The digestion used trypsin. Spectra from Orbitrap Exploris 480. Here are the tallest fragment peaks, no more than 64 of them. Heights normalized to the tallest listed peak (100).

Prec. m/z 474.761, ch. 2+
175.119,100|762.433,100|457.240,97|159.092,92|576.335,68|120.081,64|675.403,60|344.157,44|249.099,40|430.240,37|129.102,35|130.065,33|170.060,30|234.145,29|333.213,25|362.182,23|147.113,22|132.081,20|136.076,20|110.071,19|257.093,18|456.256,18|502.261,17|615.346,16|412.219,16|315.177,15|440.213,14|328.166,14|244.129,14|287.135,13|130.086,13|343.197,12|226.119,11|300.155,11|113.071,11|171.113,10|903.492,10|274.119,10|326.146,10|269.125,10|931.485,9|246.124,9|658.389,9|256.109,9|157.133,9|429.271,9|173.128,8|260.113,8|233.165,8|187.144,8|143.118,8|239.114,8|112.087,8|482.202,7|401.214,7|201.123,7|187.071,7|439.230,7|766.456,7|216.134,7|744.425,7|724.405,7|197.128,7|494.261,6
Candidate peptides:
- WSVGSVVSK | 99%
Modified residues: none; Formula: C43H69N11O13; Calculated mass: 947.5076 Da; Share of listed intensity explained: 37%; Cleavages seen: 6 of 8; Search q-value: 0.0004; Order not shown by the fragments: G4-V6
Explained peaks:
175.119,100 [unknown]|762.433,100 [y8]|457.240,97 [unknown]|159.092,92 [imm(W)]|576.335,68 [y6]|120.081,64 [unknown]|675.403,60 [y7]|344.157,44 [unknown]|249.099,40 [unknown]|430.240,37 [unknown]|129.102,35 [y1-H2O]|130.065,33 [unknown]|170.060,30 [unknown]|234.145,29 [y2]|333.213,25 [y3]|362.182,23 [unknown]|147.113,22 [y1]|132.081,20 [unknown]|136.076,20 [unknown]|110.071,19 [unknown]|257.093,18 [unknown]|456.256,18 [unknown]|502.261,17 [unknown]|615.346,16 [unknown]|412.219,16 [unknown]|315.177,15 [unknown]|440.213,14 [unknown]|328.166,14 [unknown]|244.129,14 [internal-SVG]|287.135,13 [unknown]|130.086,13 [y1-NH3]|343.197,12 [internal-VGSV]|226.119,11 [internal-SVG-H2O]|300.155,11 [unknown]|113.071,11 [unknown]|171.113,10 [unknown]|903.492,10 [unknown]|274.119,10 [b2]|326.146,10 [unknown]|269.125,10 [unknown]|931.485,9 [unknown]|246.124,9 [a2]|658.389,9 [unknown]|256.109,9 [b2-H2O]|157.133,9 [unknown]|429.271,9 [unknown]|173.128,8 [unknown]|260.113,8 [unknown]|233.165,8 [unknown]|187.144,8 [unknown]|143.118,8 [unknown]|239.114,8 [unknown]|112.087,8 [unknown]|482.202,7 [unknown]|401.214,7 [unknown]|201.123,7 [unknown]|187.071,7 [unknown]|439.230,7 [unknown]|766.456,7 [unknown]|216.134,7 [y2-H2O]|744.425,7 [y8-H2O]|724.405,7 [unknown]|197.128,7 [unknown]|494.261,6 [unknown]